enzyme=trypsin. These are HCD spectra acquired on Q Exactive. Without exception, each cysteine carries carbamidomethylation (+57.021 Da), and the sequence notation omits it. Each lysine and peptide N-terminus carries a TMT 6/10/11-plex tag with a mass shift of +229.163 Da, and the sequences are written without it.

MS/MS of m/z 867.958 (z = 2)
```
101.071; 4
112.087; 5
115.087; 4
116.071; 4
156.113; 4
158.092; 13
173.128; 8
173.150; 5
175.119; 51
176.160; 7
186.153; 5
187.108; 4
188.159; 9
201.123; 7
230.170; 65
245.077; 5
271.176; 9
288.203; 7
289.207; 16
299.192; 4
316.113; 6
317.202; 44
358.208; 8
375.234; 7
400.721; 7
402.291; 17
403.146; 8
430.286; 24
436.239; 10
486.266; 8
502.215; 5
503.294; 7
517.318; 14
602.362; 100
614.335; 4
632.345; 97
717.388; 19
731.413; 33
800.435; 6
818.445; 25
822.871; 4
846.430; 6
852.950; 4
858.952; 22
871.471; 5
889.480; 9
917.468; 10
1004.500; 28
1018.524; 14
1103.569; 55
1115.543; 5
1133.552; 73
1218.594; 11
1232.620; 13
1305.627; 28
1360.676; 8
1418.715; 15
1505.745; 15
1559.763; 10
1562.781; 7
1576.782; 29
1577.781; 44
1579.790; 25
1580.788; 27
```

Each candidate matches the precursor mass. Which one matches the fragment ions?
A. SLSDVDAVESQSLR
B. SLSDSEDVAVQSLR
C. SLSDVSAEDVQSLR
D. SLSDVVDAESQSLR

C. Matched ions (b and y): 20 for A, 16 for B, 24 for C and 16 for D.

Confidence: 99%
What each peak is: 602.362 -> y5; 632.345 -> b4; 1133.552 -> b9; 230.170 -> whole tag; 1103.569 -> y10; 175.119 -> y1; 317.202 -> b1; 731.413 -> b5; 1305.627 -> y12; 1004.500 -> y9; 818.445 -> b6; 430.286 -> b2; 858.952 -> p-H2O(2+); 717.388 -> y6; 402.291 -> a2; 289.207 -> a1; 1418.715 -> y13; 1018.524 -> b8; 517.318 -> b3; 1232.620 -> b10; 158.092 -> y1-NH3; 1218.594 -> y11; 917.468 -> y8; 889.480 -> b7; 271.176 -> y2-NH3; 403.146 -> internal SAED; 1360.676 -> b11; 358.208 -> y3-NH3; 486.266 -> y4-NH3; 173.128 -> internal LS-CO; 201.123 -> internal LS; 288.203 -> y2; 503.294 -> y4; 375.234 -> y3; 316.113 -> internal AED; 800.435 -> b6-H2O; 846.430 -> y7; 1115.543 -> b9-H2O; 871.471 -> b7-H2O; 112.087 -> immonium R-NH3; 245.077 -> internal ED; 187.108 -> internal VS; 101.071 -> immonium Q; 614.335 -> b4-H2O